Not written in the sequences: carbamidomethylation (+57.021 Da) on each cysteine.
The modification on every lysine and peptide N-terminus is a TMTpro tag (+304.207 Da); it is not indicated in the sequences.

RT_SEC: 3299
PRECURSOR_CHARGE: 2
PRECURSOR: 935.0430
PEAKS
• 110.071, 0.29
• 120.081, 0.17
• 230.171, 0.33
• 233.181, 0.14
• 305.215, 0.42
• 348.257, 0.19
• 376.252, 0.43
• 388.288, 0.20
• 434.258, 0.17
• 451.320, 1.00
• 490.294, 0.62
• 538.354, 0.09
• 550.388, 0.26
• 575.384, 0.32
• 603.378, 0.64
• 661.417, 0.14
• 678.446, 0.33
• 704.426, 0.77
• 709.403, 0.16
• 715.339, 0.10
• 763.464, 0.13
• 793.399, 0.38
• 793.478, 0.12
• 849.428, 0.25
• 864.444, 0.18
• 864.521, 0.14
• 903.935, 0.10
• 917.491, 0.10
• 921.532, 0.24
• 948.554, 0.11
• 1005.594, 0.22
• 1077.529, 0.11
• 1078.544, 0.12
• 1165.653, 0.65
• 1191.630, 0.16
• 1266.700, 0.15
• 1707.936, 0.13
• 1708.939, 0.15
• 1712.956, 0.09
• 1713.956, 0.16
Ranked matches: {"ANITPFGADQVK": "very high, 99%"}
Chemical formula: C72[13C]14H139N17[15N]4O24
Mass error: +3.3 ppm
Explained intensity: 64%
Bonds covered: 9 of 11
Protein match: Solute carrier family 15 member 4 (SLC15A4, Q8N697)
Residues: 173-184
Observed mass: 1868.071 Da
Identified fragments: 451.32 y1; 550.39 y2; 678.45 y3; 793.48 y4; 921.53 y6; 1165.65 y8; 1266.70 y9; 376.25 b1; 490.29 b2; 603.38 b3; 704.43 b4; 948.55 b6; 1191.63 b9; 661.42 y3-NH3; 348.26 a1; 575.38 a3; 120.08 imm(F); 305.22 cleaved tag

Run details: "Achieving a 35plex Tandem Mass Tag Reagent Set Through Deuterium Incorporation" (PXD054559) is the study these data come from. The specimen is from Homo sapiens. Digestion protease: trypsin. For these spectra the fragmentation method was HCD.